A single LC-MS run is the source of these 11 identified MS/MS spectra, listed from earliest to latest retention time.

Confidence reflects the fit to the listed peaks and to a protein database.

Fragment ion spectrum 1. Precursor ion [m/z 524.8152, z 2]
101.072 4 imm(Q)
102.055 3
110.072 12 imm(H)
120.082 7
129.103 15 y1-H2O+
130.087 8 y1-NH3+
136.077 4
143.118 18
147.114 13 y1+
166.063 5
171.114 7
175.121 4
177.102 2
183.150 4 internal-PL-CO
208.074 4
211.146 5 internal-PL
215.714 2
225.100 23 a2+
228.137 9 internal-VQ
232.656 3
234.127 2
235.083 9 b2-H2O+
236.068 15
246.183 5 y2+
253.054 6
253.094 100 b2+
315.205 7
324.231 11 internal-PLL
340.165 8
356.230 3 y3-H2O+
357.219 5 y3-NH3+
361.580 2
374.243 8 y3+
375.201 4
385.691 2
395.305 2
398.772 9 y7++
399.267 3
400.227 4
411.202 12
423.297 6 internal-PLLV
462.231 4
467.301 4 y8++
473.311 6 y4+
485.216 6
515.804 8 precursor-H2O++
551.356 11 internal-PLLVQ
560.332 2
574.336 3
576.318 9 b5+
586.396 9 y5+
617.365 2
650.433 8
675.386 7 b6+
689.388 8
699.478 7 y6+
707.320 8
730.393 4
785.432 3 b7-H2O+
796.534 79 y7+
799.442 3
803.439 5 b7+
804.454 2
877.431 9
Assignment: DHPLLVQVK
Match probability: 0.99
Mods: none | Elemental formula: C48H81N13O13 | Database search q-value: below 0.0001 | Order not fixed by the main ion series: none

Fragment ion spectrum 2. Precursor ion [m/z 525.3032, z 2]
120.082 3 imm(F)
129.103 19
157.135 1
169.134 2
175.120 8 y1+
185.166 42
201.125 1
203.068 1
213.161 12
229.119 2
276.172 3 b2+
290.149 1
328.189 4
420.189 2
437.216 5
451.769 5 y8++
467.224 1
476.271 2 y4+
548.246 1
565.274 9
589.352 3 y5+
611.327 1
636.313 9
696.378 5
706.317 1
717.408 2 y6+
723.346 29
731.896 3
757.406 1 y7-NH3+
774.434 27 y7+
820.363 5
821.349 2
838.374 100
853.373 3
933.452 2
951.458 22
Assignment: FKGQLMIGR
Match probability: 0.99
Mods: none | Elemental formula: C47H80N14O11S | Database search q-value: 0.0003 | Order not fixed by the main ion series: M6-G8
Likely co-fragmented peptide: VLDSAQFDR, charge 2, m/z 525.77; its peaks: b2+ at 213.161, y2+ at 290.149, b3+ at 328.189, y3+ at 437.216, y4+ at 565.274, y5+ at 636.313, y6+ at 723.346, y7+ at 838.374, y8+ at 951.458

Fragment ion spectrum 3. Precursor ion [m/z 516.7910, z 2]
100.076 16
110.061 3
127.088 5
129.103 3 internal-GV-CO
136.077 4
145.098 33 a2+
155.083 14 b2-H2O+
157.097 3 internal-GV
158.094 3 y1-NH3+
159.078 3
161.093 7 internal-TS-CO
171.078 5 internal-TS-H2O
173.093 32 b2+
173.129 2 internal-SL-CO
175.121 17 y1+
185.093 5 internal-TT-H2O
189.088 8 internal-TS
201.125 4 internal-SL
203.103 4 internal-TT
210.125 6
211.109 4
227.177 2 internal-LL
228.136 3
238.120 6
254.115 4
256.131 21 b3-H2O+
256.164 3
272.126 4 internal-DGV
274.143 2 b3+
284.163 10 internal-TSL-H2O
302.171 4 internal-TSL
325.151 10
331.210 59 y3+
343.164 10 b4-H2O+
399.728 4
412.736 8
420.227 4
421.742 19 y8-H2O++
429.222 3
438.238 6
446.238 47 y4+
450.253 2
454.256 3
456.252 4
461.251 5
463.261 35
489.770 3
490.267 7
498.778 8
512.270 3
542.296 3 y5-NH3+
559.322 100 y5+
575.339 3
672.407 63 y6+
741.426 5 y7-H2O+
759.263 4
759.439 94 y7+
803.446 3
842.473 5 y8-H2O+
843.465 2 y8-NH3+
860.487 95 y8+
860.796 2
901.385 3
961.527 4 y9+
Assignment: ATTSLLDGVR
Match probability: 0.99
Mods: none | Elemental formula: C43H77N13O16 | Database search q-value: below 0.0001 | Order not fixed by the main ion series: G8-V9

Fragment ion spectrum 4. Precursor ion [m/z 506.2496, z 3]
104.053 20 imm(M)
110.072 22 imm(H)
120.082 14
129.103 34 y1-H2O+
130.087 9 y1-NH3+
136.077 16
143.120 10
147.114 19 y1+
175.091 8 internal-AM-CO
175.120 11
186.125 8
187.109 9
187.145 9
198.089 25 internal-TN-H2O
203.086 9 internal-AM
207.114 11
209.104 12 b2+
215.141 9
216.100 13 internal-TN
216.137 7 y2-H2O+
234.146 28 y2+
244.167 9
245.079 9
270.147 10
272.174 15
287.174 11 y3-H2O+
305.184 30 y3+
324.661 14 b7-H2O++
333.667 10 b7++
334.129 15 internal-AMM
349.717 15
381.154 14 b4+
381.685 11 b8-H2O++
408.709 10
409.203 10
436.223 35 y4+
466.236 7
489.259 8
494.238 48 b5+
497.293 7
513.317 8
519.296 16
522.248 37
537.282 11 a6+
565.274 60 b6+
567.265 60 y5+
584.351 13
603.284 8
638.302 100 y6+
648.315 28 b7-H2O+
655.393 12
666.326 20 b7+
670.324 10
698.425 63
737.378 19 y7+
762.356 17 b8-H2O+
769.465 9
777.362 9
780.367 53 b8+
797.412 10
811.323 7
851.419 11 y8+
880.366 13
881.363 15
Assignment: AHGDLATNVAMMASK
Match probability: 0.99
Mods: none | Elemental formula: C62H105N19O21S2 | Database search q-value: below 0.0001 | Order not fixed by the main ion series: A1-H2, G3-D4

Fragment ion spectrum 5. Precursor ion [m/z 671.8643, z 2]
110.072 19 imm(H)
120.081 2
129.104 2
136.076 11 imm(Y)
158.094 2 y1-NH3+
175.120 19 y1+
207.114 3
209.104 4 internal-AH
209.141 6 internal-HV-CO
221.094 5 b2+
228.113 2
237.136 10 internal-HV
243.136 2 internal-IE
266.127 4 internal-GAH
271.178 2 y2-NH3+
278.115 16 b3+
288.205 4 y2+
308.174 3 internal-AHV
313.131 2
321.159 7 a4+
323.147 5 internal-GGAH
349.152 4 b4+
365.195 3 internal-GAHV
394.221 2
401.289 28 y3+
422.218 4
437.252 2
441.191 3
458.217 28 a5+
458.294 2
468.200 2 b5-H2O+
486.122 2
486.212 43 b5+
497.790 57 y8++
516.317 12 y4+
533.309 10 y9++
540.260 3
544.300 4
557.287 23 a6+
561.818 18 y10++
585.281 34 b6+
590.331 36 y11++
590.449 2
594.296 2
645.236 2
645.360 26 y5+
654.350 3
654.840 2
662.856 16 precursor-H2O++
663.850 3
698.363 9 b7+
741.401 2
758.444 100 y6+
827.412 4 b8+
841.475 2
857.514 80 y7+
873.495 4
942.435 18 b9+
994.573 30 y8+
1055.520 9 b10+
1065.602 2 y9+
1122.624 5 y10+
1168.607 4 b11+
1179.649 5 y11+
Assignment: YGGAHVIEDLLR
Match probability: 0.99
Mods: none | Elemental formula: C60H95N17O18 | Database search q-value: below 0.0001 | Order not fixed by the main ion series: none

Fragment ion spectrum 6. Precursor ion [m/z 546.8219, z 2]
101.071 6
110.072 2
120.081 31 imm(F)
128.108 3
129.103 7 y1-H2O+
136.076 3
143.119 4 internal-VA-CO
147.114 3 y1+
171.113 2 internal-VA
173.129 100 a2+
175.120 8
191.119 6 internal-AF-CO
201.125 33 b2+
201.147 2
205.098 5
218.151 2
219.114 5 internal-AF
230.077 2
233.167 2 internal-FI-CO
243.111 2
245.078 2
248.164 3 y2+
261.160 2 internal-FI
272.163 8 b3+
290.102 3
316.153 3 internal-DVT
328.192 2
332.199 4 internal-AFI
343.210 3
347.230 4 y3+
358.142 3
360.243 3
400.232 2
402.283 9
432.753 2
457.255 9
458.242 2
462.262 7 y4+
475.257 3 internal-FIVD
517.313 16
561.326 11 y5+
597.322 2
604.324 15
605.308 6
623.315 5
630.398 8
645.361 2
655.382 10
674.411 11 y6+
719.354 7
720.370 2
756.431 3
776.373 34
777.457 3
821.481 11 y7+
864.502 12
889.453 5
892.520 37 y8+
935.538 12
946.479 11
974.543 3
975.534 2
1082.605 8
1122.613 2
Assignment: TVAFIVDVTK
Match probability: 0.99
Mods: none | Elemental formula: C51H85N11O15 | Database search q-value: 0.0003 | Order not fixed by the main ion series: T1-V2
Likely co-fragmented peptide: FGIGDFGPGAR, charge 2, m/z 547.28; its peaks: y1+ at 175.120, b2+ at 205.098, y4+ at 400.232, y5+ at 457.255, y6+ at 604.324, y7+ at 719.354, y8+ at 776.373, y9+ at 889.453, y10+ at 946.479

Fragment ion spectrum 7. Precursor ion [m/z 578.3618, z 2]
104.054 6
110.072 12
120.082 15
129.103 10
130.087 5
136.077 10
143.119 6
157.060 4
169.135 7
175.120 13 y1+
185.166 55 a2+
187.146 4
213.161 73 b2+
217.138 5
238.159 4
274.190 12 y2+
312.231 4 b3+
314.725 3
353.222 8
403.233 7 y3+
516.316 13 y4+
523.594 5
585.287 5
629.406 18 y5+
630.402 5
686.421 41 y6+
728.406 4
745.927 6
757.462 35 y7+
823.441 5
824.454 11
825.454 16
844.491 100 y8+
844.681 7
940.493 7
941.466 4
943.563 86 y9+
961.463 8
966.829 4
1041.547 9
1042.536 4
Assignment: VLVSAGLLEVR
Match probability: 0.99
Mods: none | Elemental formula: C52H94N14O15 | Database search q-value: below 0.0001 | Order not fixed by the main ion series: V1-L2

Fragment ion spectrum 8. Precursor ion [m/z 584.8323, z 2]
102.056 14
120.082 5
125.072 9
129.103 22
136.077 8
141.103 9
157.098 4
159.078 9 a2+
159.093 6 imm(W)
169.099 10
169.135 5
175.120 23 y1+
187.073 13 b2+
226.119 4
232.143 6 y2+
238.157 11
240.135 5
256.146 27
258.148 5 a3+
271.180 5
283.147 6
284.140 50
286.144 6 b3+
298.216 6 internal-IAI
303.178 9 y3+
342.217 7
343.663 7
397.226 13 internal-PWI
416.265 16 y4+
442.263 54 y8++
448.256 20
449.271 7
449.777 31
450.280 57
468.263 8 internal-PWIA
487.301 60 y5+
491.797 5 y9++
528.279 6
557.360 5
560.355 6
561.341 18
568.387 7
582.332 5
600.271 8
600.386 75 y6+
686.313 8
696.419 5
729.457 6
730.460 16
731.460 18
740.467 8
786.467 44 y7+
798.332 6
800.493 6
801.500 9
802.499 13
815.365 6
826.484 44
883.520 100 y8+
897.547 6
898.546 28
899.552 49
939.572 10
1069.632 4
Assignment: ADVPWIAIAGR
Match probability: 0.99
Mods: none | Elemental formula: C54H85N15O14 | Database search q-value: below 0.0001 | Order not fixed by the main ion series: A1-D2

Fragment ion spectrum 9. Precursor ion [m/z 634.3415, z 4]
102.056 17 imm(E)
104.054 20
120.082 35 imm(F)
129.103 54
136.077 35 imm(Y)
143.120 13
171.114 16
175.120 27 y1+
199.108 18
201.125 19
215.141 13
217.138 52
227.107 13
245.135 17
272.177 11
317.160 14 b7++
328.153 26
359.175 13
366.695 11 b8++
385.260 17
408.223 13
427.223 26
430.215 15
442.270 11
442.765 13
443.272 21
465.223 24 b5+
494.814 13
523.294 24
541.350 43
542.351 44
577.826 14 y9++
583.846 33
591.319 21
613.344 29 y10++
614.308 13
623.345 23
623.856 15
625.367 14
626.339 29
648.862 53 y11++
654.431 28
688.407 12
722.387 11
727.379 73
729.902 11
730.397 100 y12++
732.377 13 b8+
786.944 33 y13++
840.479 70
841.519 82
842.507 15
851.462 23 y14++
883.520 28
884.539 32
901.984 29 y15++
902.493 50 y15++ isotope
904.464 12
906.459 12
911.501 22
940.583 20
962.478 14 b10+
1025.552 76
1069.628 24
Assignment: AAHANPAVTELYAAFLERPLSHR
Match probability: 0.90
Mods: none | Elemental formula: C114H176N34O32 | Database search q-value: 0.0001 | Order not fixed by the main ion series: A1-N5, P6-A7, F15-H22

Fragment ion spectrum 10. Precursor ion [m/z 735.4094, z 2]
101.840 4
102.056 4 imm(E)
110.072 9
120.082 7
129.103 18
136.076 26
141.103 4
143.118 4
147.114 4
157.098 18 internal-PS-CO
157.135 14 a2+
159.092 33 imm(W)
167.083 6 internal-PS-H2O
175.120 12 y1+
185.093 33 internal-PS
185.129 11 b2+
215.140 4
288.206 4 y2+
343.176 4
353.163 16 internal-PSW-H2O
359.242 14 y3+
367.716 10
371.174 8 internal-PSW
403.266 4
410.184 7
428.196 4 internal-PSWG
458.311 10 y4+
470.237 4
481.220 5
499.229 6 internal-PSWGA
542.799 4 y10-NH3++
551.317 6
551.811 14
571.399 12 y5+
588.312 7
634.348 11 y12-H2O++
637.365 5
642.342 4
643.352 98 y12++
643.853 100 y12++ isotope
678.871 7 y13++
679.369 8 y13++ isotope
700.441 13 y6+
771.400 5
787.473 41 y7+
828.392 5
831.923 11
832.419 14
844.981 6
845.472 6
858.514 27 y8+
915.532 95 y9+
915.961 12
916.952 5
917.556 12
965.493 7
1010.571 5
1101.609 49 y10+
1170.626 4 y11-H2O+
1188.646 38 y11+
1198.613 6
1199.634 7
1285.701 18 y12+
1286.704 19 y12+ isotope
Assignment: LAPSWGASELVALR
Match probability: 0.90
Mods: none | Elemental formula: C67H108N18O19 | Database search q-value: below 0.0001 | Order not fixed by the main ion series: none

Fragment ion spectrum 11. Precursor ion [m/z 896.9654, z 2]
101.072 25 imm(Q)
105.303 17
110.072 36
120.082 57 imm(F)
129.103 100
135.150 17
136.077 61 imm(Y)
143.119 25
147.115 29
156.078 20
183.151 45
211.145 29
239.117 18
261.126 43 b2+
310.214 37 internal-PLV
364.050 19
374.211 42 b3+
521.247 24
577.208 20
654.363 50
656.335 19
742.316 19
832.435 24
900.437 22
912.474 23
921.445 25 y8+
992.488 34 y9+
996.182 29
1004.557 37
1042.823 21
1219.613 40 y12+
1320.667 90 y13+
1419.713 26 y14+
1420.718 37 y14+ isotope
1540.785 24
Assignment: YPLVTGGLAQAFEAAER
Match probability: 0.90
Mods: none | Elemental formula: C81H125N21O25 | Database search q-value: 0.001 | Order not fixed by the main ion series: Y1-P2, G6-L8, Q10-R17

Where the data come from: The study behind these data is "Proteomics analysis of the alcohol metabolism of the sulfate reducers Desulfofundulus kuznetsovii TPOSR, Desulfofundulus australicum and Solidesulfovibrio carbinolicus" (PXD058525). Mid-exponential cells pelleted, sonicated, reduced (DTT), urea-denatured, acrylamide-alkylated, protein aggregation capture on magnetic beads, on-bead trypsin digestion, C8 cleanup; label-free nLC-MS/MS on Orbitrap Exploris 480. Experimental condition: material: cells; genotype: wild type; treatment: electron donor: methanol; dose: 20 mM; medium: sulfate basal medium with cobalt and vitamin B12; time: mid-exponential phase. Digestion protease: trypsin. Spectra were recorded on Orbitrap Exploris 480 using HCD fragmentation.